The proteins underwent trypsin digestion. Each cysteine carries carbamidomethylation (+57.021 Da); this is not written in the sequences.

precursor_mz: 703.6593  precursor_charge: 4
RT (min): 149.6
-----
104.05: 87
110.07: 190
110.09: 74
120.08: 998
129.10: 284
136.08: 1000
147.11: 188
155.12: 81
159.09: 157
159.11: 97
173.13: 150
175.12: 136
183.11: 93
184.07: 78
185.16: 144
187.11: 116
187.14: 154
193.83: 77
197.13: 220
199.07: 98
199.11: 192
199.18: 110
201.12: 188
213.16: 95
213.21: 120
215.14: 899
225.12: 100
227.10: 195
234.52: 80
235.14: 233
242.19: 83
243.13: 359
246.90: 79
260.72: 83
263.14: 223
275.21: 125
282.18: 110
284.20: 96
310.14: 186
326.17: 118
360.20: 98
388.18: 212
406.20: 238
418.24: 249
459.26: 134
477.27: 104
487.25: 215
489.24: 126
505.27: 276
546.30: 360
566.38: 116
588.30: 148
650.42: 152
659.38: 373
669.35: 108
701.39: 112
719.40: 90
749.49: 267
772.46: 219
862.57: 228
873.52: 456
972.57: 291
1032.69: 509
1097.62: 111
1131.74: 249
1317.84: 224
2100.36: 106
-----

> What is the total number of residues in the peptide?
Residues: 25.

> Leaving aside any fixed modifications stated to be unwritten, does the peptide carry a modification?
No, none to report.

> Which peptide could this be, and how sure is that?
EIYVITPETFSTISVVGLIVYVIKK, 0.99

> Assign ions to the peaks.
120.08: immonium F; 129.10: y1-H2O; 136.08: immonium Y; 147.11: y1; 159.11: internal SV-CO; 173.13: internal IS-CO; 183.11: internal IS-H2O; 187.11: internal SV; 199.11: internal TP; 201.12: internal IS; 215.14: a2; 225.12: b2-H2O; 227.10: internal PE; 235.14: internal YV-CO; 242.19: internal IK; 243.13: b2; 263.14: internal YV; 275.21: y2; 284.20: internal GLI; 388.18: b3-H2O; 406.20: b3; 477.27: a4; 487.25: b4-H2O; 505.27: b4; 566.38: y10++; 650.42: y5; 701.39: b6-H2O; 719.40: b6; 749.49: y6; 862.57: y7; 1032.69: y9; 1131.74: y10; 1317.84: y12

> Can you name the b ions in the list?
b2, b3, b4 and b6.